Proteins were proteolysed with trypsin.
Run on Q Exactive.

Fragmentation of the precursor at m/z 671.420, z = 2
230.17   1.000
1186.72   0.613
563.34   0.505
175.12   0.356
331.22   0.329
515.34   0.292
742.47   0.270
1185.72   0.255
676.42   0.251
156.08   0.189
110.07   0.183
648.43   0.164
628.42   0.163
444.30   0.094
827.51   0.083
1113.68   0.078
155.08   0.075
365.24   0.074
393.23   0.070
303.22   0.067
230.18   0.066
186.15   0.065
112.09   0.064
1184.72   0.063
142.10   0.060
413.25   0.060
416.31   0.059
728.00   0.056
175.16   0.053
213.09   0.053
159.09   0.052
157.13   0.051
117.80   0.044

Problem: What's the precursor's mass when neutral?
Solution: In daltons, 1340.825, from (m/z − 1.00728) × 2.

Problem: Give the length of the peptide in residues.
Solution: Residue count: 11.

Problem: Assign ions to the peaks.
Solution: 112.09 -> immonium R-NH3 | 175.12 -> y1 | 230.17 -> intact tag | 303.22 -> a1 | 331.22 -> b1 | 413.25 -> y4-NH3 | 416.31 -> a2 | 444.30 -> b2 | 515.34 -> b3 | 628.42 -> b4 | 742.47 -> b5 | 827.51 -> y8

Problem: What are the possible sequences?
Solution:
- [TMT6plex]-TIAINLGGVVR - very strong

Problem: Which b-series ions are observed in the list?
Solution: b1, b2, b3, b4 and b5.

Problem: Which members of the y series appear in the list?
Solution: y1 and y8.